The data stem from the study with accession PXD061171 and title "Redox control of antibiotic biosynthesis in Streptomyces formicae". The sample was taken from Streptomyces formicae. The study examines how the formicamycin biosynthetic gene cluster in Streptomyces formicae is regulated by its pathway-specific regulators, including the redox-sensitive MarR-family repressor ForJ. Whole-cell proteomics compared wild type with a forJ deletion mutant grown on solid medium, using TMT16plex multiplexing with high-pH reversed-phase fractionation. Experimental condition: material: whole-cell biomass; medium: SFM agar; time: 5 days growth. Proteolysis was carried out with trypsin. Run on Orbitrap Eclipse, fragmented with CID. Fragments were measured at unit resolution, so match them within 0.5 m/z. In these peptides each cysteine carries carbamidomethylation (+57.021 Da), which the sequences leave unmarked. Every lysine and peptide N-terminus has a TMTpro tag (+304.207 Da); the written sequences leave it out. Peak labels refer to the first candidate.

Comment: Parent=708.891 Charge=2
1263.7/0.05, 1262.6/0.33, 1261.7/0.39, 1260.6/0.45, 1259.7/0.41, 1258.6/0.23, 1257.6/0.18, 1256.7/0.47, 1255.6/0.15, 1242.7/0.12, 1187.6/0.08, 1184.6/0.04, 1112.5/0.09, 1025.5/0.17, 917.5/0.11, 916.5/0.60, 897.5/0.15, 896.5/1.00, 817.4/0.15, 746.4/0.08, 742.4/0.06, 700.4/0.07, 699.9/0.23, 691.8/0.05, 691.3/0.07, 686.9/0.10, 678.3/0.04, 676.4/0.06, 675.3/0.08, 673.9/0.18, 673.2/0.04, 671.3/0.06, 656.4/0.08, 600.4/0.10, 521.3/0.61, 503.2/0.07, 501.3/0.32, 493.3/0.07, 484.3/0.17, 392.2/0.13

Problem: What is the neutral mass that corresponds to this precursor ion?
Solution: Mass (neutral) 1415.767 Da, computed as (m/z − 1.00728) × 2.

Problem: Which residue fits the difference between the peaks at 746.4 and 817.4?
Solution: The interval measures 71.0 and matches alanine (A), residue mass 71.0.

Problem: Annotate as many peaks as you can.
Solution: {"b1": 392.2, "y4-NH3": 484.3, "a2": 493.3, "y4": 501.3, "b2-H2O": 503.2, "b2": 521.3, "y5": 600.4, "y6": 671.3, "b4": 675.3, "p-H2O^2": 699.9, "y7": 742.4, "b5": 746.4, "b6": 817.4, "y9": 896.5, "y9 13C": 897.5, "b7": 916.5, "b7 13C": 917.5, "y10": 1025.5, "b10": 1242.7}

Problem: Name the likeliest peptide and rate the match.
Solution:
1. SEPGAAVPTQR - 99%

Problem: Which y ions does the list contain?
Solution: y4, y5, y6, y7, y9 and y10.

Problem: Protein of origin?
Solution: Uncharacterized protein (KY5_3635c, A0A291QAZ9), residues 93 to 103.

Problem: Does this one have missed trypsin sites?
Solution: No site was missed.